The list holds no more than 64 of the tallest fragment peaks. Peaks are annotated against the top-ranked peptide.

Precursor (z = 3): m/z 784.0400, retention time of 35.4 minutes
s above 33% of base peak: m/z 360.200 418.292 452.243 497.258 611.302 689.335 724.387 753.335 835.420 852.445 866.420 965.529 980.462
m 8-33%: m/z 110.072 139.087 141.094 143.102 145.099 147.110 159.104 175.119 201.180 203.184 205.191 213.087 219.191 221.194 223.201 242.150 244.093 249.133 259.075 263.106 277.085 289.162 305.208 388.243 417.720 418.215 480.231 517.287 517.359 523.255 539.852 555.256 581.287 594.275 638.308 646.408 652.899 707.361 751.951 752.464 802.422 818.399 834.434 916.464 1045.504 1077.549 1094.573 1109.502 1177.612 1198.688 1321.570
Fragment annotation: 175.119 (y1); 289.162 (y2); 360.200 (y3); 497.258 (y4); 249.133 (y4 2+); 611.302 (y5); 724.387 (y6); 852.445 (y7); 965.529 (y8); 1094.573 (y9); 452.243 (b1); 581.287 (b2); 638.308 (b3); 753.335 (b4); 866.420 (b5); 980.462 (b6); 1109.502 (b7); 480.231 (y4-NH3); 594.275 (y5-NH3); 707.361 (y6-NH3); 835.420 (y7-NH3); 418.215 (y7-NH3 2+); 1077.549 (y9-NH3); 1177.612 (y10-CH4SO); 802.422 (b5-CH4SO); 916.464 (b6-CH4SO); 242.150 (internal IQ); 244.093 (internal NE); 259.075 (internal EM[Oxidation]-H2O); 277.085 (internal EM[Oxidation]); 110.072 (immonium H)
Putative IDs:
1. [iTRAQ8plex]-M[Oxidation]EGDLNEM[Oxidation]EIQLNHANR, 99%
Molecular formula: C88[13C]7H156N29[15N]O35S2
Theoretical neutral mass: 2349.0996 Da
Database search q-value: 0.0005

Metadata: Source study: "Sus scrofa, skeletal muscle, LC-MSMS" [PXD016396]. The sample was obtained from Sus scrofa domesticus. Sample conditions: run type: fraction series; strain: Duroc x Landrace x Large White crossbred; material: longissimus dorsi skeletal muscle; multiplexed diets: control (1.31% lysine), lysine deficiency (0.83% lysine), lysine rescue, pooled reference; fraction: 10. Digested with trypsin. Run on Orbitrap Fusion, fragmented with HCD.